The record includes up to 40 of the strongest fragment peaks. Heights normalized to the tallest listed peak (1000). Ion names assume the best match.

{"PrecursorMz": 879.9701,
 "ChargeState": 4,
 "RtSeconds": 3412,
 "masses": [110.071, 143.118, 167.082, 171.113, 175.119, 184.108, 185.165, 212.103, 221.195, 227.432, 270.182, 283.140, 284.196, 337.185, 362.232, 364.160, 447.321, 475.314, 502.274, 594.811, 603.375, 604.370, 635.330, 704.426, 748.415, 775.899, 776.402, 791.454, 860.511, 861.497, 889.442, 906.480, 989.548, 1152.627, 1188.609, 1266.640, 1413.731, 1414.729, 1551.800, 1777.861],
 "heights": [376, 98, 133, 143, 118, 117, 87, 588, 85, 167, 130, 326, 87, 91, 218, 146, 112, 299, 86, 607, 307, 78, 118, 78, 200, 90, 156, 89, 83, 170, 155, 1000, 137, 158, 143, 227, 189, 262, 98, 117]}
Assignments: 175.119 is y1 +R | 635.330 is y5 | 748.415 is y6 +L | 861.497 is y7 +I | 989.548 is y8 +Q | 1152.627 is y9 +Y | 1266.640 is y10 +N | 1413.731 is y11 +F | 775.899 is y12^2 +H | 362.232 is b1 +[iTRAQ8plex]-G | 475.314 is b2 +I | 603.375 is b3 +Q | 704.426 is b4 +T | 791.454 is b5 +S | 906.480 is b6 +D | 1188.609 is b9 +PNA | 889.442 is b6-NH3 | 447.321 is a2 | 143.118 is int. AV-CO | 171.113 is int. AV | 184.108 is int. PN-CO | 212.103 is int. PN | 270.182 is int. AVV | 283.140 is int. PNA | 284.196 is int. IGL | 364.160 is int. PEH | 110.071 is immonium H | 776.402 is y12^2+i | 1414.729 is y11+i
Leading candidate: [iTRAQ8plex]-GIQTSDPNAVVIGLAPEHFNYQILNQAFR (confidence 99%)
Calculated monoisotopic mass: 3515.8468 Da
Mass error: +1.3 ppm
Intensity explained: 79%
Cleavages seen: 16 of 28

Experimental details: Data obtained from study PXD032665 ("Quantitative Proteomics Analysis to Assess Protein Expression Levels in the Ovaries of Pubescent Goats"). Origin (species): Capra hircus. Proteins were proteolysed with trypsin. These spectra were measured on Q Exactive HF.